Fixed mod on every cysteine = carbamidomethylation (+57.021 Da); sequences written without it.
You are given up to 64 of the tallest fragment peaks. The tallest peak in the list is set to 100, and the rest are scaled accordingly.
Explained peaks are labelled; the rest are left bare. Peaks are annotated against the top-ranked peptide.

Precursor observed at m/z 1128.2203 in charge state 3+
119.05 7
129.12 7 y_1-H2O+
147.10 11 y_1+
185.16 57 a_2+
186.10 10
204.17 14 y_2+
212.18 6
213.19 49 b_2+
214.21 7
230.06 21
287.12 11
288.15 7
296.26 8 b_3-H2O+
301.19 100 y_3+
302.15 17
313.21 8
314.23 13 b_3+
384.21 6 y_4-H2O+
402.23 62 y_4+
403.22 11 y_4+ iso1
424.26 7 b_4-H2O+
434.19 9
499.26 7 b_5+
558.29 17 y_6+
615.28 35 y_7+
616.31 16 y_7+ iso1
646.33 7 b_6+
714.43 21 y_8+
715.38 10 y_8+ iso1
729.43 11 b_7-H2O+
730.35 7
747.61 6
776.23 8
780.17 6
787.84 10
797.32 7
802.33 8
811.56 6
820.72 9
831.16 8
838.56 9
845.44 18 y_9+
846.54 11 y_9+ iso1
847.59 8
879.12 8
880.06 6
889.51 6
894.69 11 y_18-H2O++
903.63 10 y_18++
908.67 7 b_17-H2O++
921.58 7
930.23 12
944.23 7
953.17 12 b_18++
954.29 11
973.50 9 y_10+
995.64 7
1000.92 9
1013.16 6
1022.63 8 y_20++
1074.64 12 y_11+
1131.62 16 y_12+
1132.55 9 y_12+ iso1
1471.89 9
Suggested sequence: VITQGM[Oxidation]TGETGTFHTQQALAYGTQMVGGVTPGK
Reliability: 0.99
Other possibilities: -
Modified residues: oxidation on M6
Explained intensity: 68%
Bond coverage: 18 of 32
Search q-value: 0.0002
Neutral mass: 3381.639 Da
Order not shown by the fragments: V1-I2, Q4-G5, T7-F13, H14-T15, Q16-A18, L19-Y21, G28-V29

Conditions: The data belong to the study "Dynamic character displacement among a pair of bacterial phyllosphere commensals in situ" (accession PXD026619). The study's record names Rhizobium sp. Leaf68 and Sphingomonas sp. Leaf257. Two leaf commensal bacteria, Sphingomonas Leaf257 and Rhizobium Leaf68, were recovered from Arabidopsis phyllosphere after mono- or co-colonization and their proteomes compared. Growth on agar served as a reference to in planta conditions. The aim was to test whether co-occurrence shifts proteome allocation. The digestion used trypsin. The instrument was Orbitrap Fusion, and the fragmentation method was HCD. The fragment scans are low resolution (about ±0.5 m/z).